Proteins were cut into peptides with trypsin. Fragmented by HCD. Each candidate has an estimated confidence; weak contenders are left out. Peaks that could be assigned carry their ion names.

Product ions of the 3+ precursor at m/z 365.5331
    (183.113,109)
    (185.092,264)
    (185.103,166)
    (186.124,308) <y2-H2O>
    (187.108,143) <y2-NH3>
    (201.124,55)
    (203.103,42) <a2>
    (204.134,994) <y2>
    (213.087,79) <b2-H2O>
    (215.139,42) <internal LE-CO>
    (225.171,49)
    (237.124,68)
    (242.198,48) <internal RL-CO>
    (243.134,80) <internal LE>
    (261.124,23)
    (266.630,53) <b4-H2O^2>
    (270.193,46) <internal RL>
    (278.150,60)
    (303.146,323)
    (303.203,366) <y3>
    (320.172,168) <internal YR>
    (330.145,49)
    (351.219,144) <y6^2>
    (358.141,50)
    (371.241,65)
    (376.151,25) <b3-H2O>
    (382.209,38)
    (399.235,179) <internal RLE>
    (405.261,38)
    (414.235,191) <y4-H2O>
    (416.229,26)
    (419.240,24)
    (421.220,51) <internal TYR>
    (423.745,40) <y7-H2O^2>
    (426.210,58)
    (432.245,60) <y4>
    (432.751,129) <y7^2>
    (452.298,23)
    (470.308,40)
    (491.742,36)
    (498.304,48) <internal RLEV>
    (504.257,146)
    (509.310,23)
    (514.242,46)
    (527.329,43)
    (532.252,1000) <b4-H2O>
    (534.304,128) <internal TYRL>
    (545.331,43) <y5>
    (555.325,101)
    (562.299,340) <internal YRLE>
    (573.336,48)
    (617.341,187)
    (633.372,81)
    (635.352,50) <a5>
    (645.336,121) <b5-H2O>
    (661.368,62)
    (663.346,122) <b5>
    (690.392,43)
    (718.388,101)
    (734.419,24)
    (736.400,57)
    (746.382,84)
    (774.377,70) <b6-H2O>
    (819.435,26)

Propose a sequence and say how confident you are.
ETYRLEVGK (99%)